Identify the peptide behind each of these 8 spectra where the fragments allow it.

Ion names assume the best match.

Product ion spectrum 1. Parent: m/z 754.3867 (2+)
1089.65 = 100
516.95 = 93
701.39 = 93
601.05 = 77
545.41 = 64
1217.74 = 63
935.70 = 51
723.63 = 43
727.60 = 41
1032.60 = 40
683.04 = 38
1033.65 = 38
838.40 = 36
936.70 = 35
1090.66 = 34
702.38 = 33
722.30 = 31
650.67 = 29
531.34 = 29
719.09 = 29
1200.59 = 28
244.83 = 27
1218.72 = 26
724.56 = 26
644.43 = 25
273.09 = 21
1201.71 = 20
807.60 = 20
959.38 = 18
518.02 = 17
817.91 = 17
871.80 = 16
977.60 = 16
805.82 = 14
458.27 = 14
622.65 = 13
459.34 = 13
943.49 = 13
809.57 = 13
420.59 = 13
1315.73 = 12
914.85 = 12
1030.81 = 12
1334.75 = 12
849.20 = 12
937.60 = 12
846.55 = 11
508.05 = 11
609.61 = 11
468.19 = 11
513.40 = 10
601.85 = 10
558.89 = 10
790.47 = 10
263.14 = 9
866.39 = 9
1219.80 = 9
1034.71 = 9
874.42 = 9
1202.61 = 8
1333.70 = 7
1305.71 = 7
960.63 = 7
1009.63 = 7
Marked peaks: 263.14 -> a2 | 273.09 -> b2-H2O | 458.27 -> b4-H2O | 513.40 -> y4-H2O | 516.95 -> y9²⁺ | 531.34 -> y4 | 545.41 -> y10²⁺ | 609.61 -> y11²⁺ | 644.43 -> y5 | 683.04 -> y12²⁺ | 701.39 -> y6 | 702.38 -> y6 iso1 | 790.47 -> b7-NH3 | 838.40 -> y7 | 935.70 -> y8 | 936.70 -> y8 iso1 | 977.60 -> b9 | 1032.60 -> y9 | 1089.65 -> y10 | 1090.66 -> y10 iso1 | 1217.74 -> y11 | 1218.72 -> y11 iso1 | 1305.71 -> a12 | 1315.73 -> b12-H2O | 1333.70 -> b12
Ranked matches:
#1 (+42.01)-TFQGPPHGIQVER 75%

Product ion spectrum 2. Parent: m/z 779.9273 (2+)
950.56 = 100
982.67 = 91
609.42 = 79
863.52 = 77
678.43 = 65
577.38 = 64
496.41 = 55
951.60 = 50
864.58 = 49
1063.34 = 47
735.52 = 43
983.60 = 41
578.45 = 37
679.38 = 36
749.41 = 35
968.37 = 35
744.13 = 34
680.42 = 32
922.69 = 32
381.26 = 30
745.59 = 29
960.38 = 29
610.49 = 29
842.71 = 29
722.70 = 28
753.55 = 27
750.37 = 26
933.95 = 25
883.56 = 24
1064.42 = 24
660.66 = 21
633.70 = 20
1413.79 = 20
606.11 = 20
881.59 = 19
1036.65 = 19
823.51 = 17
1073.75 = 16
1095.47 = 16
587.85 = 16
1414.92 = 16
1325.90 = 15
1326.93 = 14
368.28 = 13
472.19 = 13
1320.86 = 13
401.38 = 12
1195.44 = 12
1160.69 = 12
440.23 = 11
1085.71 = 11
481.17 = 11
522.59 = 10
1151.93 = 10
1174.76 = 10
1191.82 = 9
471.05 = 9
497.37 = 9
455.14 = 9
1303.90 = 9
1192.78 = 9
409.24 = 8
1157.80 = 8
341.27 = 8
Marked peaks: 368.28 -> b3 | 381.26 -> y3 | 496.41 -> b4 | 497.37 -> b4 iso1 | 577.38 -> y5 | 609.42 -> b5 | 610.49 -> b5 iso1 | 678.43 -> y6 | 679.38 -> y6 iso1 | 753.55 -> b7 | 863.52 -> y8 | 864.58 -> y8 iso1 | 881.59 -> b8 | 950.56 -> y9 | 951.60 -> y9 iso1 | 982.67 -> b9 | 983.60 -> b9 iso1 | 1160.69 -> b11-H2O | 1191.82 -> y11 | 1192.78 -> y11 iso1 | 1320.86 -> y12 | 1325.90 -> b12 | 1326.93 -> b12 iso1
Ranked matches:
#1 (+26.02)-VLEQLSGQTPVFSK 90%
Bonds covered: 10 of 13

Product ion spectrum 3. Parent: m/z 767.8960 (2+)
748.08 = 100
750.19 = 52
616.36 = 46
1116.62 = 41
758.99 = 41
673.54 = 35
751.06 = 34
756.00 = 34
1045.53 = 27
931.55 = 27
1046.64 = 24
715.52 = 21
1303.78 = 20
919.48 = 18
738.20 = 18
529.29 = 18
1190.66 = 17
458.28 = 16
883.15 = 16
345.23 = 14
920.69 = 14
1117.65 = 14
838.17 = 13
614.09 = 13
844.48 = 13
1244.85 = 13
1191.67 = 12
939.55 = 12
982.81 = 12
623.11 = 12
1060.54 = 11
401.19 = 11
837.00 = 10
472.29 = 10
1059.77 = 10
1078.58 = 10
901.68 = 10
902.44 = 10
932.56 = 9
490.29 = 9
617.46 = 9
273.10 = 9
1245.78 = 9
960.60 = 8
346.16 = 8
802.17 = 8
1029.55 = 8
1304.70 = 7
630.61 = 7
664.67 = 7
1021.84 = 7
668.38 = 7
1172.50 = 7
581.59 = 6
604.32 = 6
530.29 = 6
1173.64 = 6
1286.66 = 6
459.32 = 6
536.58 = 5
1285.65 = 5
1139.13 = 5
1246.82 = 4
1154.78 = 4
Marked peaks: 273.10 -> b2-H2O | 345.23 -> y3 | 401.19 -> b3-H2O | 458.28 -> y4 | 459.32 -> y4 iso1 | 472.29 -> b4-H2O | 490.29 -> b4 | 529.29 -> y5 | 530.29 -> y5 iso1 | 604.32 -> b5 | 616.36 -> y6 | 617.46 -> y6 iso1 | 623.11 -> y12²⁺ | 673.54 -> y13²⁺ | 715.52 -> y7 | 758.99 -> precursor-H2O²⁺ | 844.48 -> y8 | 919.48 -> b8 | 931.55 -> y9 | 932.56 -> y9 iso1 | 1045.53 -> y10 | 1060.54 -> b10-NH3 | 1116.62 -> y11 | 1117.65 -> y11 iso1 | 1172.50 -> b11-H2O | 1190.66 -> b11 | 1191.67 -> b11 iso1 | 1285.65 -> b12-H2O | 1286.66 -> b12-NH3 | 1303.78 -> b12 | 1304.70 -> b12 iso1
Ranked matches:
#1 (+42.01)-FTQANSEVSALLGR 70%

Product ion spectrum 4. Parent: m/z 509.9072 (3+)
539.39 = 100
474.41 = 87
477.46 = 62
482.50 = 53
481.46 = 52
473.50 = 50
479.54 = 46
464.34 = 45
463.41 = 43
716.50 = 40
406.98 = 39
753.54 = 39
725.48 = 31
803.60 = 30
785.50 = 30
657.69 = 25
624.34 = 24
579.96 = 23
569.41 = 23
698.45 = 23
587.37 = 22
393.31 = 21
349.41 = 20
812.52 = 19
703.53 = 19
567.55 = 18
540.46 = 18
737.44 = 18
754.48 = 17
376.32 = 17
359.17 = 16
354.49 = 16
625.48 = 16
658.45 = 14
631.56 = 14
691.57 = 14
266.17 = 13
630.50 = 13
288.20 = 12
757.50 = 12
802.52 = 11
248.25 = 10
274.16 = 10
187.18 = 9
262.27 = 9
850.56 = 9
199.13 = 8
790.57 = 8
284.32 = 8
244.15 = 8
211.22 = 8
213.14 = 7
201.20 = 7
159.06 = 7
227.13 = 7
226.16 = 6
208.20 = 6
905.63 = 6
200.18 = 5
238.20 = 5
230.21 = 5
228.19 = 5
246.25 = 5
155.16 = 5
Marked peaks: no assignments
Ranked matches: not identified

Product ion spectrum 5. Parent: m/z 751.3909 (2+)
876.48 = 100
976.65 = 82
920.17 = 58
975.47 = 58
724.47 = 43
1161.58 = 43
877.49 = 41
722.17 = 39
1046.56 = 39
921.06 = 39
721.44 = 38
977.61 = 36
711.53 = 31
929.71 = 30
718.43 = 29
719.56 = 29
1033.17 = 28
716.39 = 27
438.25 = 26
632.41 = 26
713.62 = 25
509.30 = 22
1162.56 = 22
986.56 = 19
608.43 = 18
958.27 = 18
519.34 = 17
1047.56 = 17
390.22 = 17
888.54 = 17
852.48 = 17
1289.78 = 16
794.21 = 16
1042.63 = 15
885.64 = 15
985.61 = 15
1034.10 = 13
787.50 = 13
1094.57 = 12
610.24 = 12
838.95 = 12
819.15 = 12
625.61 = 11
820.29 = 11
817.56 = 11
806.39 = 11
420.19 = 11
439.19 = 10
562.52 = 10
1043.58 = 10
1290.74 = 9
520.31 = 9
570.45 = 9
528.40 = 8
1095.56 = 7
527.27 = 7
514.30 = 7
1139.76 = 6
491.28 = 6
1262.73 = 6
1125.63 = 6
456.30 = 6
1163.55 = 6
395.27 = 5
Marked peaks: 390.22 -> y4 | 438.25 -> b4-H2O | 456.30 -> b4 | 509.30 -> b5-H2O | 519.34 -> y5 | 527.27 -> b5 | 608.43 -> b6-H2O | 632.41 -> y6 | 852.48 -> b8-H2O | 876.48 -> y8 | 877.49 -> y8 iso1 | 975.47 -> y9 | 1046.56 -> y10 | 1047.56 -> y10 iso1 | 1094.57 -> b10-H2O | 1161.58 -> y11 | 1162.56 -> y11 iso1 | 1289.78 -> y12 | 1290.74 -> y12 iso1
Ranked matches:
#1 (+42.01)-LGKDAVEDLESVGK 80%

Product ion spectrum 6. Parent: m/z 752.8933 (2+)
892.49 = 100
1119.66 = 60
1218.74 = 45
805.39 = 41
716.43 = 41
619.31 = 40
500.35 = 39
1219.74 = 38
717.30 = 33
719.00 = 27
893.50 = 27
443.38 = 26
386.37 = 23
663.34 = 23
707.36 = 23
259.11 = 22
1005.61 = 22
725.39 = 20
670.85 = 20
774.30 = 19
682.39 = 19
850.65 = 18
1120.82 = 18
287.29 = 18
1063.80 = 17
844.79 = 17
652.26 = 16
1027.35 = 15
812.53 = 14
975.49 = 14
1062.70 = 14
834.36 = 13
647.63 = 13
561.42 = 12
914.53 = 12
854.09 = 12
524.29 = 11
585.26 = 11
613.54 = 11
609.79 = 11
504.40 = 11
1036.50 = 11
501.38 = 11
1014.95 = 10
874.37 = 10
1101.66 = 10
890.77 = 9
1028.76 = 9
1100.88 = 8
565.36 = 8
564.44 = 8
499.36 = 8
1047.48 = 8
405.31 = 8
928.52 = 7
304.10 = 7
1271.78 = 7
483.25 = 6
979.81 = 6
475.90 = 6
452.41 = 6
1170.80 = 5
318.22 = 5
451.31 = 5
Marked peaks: 287.29 -> b2 | 386.37 -> b3 | 405.31 -> y3 | 443.38 -> b4 | 500.35 -> b5 | 501.38 -> b5 iso1 | 504.40 -> y4 | 613.54 -> b6 | 619.31 -> y5 | 805.39 -> y6 | 892.49 -> y7 | 893.50 -> y7 iso1 | 1005.61 -> y8 | 1062.70 -> y9 | 1101.66 -> y10-H2O | 1119.66 -> y10 | 1120.82 -> y10 iso1 | 1218.74 -> y11 | 1219.74 -> y11 iso1
Ranked matches:
#1 (+26.02)-IFVGGLSWDVTER 80%

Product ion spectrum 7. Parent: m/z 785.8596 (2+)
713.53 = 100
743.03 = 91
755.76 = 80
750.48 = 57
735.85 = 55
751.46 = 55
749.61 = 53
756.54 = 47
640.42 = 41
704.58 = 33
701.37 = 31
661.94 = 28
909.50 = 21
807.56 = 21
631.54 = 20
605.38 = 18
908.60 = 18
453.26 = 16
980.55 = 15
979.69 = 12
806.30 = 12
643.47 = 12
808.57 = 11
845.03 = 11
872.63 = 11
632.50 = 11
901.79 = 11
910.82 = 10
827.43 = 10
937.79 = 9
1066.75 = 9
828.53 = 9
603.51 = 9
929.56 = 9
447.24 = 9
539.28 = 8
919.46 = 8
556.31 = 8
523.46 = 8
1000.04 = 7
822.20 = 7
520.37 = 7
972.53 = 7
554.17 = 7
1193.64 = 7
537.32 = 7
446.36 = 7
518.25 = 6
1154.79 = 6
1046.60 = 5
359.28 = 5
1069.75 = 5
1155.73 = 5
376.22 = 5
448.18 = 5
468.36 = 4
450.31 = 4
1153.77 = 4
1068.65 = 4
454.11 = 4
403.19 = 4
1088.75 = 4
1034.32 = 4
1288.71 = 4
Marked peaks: 359.28 -> y3-NH3 | 376.22 -> y3 | 447.24 -> y4 | 518.25 -> y5 | 605.38 -> y6 | 643.47 -> b8-H2O | 807.56 -> y8 | 808.57 -> y8 iso1 | 908.60 -> y9 | 979.69 -> y10 | 1066.75 -> y11 | 1153.77 -> y12 | 1193.64 -> b14
Ranked matches:
#1 GSPSSSSATTTSAASNR with an M+2 precursor 85%
Bonds covered: 9 of 16

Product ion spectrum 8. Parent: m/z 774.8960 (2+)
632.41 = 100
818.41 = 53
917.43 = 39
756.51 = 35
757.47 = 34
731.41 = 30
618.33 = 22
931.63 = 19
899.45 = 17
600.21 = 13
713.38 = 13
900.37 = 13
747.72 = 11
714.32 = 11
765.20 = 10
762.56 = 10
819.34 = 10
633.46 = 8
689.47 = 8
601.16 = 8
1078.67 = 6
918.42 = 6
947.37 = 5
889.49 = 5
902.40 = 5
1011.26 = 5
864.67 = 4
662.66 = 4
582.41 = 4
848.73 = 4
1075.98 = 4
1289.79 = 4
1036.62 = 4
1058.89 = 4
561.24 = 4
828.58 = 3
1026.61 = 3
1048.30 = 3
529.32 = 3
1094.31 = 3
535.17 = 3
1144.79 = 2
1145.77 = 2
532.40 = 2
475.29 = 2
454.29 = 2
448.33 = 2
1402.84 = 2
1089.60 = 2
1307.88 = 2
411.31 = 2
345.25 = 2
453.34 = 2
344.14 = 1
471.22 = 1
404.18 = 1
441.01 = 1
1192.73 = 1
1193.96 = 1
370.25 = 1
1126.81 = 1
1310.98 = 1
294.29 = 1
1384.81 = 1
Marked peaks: 471.22 -> b4 | 600.21 -> b5-H2O | 618.33 -> b5 | 632.41 -> y5 | 633.46 -> y5 iso1 | 689.47 -> y11²⁺ | 713.38 -> b6-H2O | 731.41 -> b6 | 818.41 -> y6 | 819.34 -> y6 iso1 | 889.49 -> a7 | 899.45 -> b7-H2O | 917.43 -> b7 | 918.42 -> b7 iso1 | 931.63 -> y7 | 1078.67 -> y8
Ranked matches:
#1 (+42.01)-EANNFLWPFQLK 85%
Bonds covered: 5 of 11

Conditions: Species sampled: Arabidopsis thaliana. Proteins were proteolysed with trypsin. The mass spectrometer used for acquisition was LTQ Orbitrap Velos. Fragments were measured at unit resolution, so match them within 0.5 m/z.